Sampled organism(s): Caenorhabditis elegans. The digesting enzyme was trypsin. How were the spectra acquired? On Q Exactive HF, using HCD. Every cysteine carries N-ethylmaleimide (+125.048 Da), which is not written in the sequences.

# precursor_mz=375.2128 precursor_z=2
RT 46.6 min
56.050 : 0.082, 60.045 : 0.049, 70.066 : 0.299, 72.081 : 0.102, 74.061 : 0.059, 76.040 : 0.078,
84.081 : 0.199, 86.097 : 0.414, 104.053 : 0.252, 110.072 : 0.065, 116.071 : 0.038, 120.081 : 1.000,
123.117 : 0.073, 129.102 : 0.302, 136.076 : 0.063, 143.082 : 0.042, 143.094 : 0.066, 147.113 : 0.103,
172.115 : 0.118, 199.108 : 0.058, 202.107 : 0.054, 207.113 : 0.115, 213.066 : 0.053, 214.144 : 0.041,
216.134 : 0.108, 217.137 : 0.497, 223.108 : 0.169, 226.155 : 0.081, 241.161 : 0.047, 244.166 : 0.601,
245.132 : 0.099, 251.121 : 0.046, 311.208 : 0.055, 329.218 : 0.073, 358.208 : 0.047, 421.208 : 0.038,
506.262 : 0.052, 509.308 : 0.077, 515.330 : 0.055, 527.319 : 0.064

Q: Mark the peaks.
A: {"76.04": "y1+", "223.11": "y2+", "421.21": "y4+", "216.13": "b2+", "329.22": "b3+", "527.32": "b5+", "199.11": "b2-NH3+", "311.21": "b3-H2O+", "509.31": "b5-H2O+", "60.05": "a1+", "70.07": "imm. P", "74.06": "imm. T", "84.08": "imm. K-NH3", "86.10": "imm. L/I", "120.08": "imm. F"}

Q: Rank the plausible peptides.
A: {"SKLPTFG": "90%"}

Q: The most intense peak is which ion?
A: That's imm. F at m/z 120.081, in other words the immonium ion of phenylalanine.

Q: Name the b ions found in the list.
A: b2, b3 and b5.

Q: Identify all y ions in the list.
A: y1, y2 and y4.